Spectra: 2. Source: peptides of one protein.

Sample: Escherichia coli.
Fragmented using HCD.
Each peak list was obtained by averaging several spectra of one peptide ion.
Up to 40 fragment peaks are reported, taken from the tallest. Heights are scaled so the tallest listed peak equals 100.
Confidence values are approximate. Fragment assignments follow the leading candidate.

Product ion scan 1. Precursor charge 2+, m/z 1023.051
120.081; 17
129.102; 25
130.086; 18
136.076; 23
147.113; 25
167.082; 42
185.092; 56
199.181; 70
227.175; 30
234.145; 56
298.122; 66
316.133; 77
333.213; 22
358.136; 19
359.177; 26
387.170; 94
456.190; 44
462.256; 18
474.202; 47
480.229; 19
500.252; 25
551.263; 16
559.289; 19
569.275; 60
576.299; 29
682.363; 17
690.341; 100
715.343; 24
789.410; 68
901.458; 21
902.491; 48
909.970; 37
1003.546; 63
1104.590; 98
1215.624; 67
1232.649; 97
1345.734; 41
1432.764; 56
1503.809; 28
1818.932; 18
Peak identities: y1 +K (147.113); y2 +S (234.145); y3 +V (333.213); y4 +E (462.256); y5 +N (576.299); y6 +N (690.341); y7 +V (789.410); y8 +L (902.491); y9 +T (1003.546); y10 +T (1104.590); y11 +Q (1232.649); y12 +I (1345.734); y13 +S (1432.764); y14 +A (1503.809); y17 +PSM (1818.932); y17^2 (909.970); b2 +LI (227.175); y1-18 (129.102); y1-17 (130.086); y11-17 (1215.624); y17-17^2 (901.458); b7-18 (682.363); a2 (199.181); int(PS-18) (167.082); int(PS) (185.092); int(PSM-18) (298.122); int(PSM) (316.133); int(NNE) (358.136); int(PSMA) (387.170); int(PSMAS) (474.202)
Proposed peptide: LIPSMASIQTTLVNNEVSK
Reliability: high, 99%

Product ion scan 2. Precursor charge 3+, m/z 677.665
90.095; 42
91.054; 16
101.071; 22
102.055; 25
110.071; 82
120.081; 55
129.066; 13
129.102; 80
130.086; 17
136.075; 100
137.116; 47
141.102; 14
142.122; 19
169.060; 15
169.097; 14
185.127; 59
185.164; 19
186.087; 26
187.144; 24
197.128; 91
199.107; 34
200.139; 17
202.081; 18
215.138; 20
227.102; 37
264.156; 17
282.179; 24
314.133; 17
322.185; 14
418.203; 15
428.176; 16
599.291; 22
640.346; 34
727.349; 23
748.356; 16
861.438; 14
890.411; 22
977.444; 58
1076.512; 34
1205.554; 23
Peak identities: y1 +R[Label:13C(6)15N(4)] (185.127); y2 +H (322.185); y5 +QNY (727.349); y6 +Y (890.411); y7 +S (977.444); y8 +V (1076.512); y9 +E (1205.554); b2 +LT (215.138); b2-18 (197.128); a2 (187.144); int(AP-28) (141.102); int(AP) (169.097); int(PE-28) (199.107); int(SN) (202.081); int(PE) (227.102); int(PES) (314.133); int(PESN) (428.176); immonium Q (101.071); immonium E (102.055); immonium H (110.071); immonium Y (136.075)
Proposed peptide: LTAPESNLEVSYQNYHR[Label:13C(6)15N(4)]
Reliability: high, 99%

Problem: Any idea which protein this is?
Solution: Protein YdgA (ydgA, P77804).

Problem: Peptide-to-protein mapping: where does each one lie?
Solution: LTAPESNLEVSYQNYHR (46-62), LIPSMASIQTTLVNNEVSK (111-129).

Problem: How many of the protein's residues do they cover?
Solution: They cover 7% of the protein, 36 of its 502 residues.